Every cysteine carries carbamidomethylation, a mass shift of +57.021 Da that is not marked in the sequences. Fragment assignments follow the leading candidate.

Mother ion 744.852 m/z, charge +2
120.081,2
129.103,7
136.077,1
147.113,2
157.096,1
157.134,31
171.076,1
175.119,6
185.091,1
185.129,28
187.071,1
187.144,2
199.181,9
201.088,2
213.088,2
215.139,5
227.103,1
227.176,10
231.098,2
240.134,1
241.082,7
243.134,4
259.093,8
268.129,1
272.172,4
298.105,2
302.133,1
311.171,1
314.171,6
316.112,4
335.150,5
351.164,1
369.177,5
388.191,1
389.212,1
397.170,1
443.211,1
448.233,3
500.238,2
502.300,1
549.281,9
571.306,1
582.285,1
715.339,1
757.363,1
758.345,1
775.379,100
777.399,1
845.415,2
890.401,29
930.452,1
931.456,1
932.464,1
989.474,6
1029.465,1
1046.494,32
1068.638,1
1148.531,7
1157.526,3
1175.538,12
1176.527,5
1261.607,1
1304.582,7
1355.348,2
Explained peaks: 129.103 is int(GV-CO) | 157.096 is int(GV) | 157.134 is a(2) | 175.119 is y(1) | 185.091 is int(DP-CO) | 185.129 is b(2) | 187.071 is int(EG) | 187.144 is int(TL-CO) | 213.088 is int(DP) | 215.139 is int(TL) | 227.103 is int(PE) | 231.098 is int(ET) | 241.082 is int(EE-H2O) | 243.134 is int(LE) | 259.093 is int(EE) | 298.105 is int(EEG-H2O) | 314.171 is b(3) | 316.112 is int(EEG) | 335.150 is y(2) | 369.177 is int(GVDP) | 388.191 is y(6)++ | 443.211 is b(4) | 448.233 is y(3) | 500.238 is b(5) | 549.281 is y(4) | 757.363 is y(6)-H2O | 758.345 is y(6)-NH3 | 775.379 is y(6) | 890.401 is y(7) | 989.474 is y(8) | 1029.465 is y(9)-NH3 | 1046.494 is y(9) | 1157.526 is y(10)-H2O | 1175.538 is y(10) | 1304.582 is y(11)
Sequence: ALEEGVDPETLCR
Posterior probability: 99%
Modified residues: only the fixed ones | Calculated monoisotopic mass: 1487.6926 Da | Share of listed intensity explained: 83% | Backbone bonds with an ion: 10 of 12 | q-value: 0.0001 | Residues whose order the peaks leave open: A1-L2, P8-E9

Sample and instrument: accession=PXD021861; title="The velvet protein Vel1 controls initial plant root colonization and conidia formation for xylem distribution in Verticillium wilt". Species of origin: Verticillium dahliae JR2. The sample: strain: JR2; material: mycelium; medium: potato dextrose medium; time: 72 h growth; extract: GFP-Trap affinity pull-down. Proteins were subjected to digestion with trypsin. Analysis was carried out on Q Exactive HF. Processing: isotope clusters collapsed and converted to charge 1; other peaks left as measured.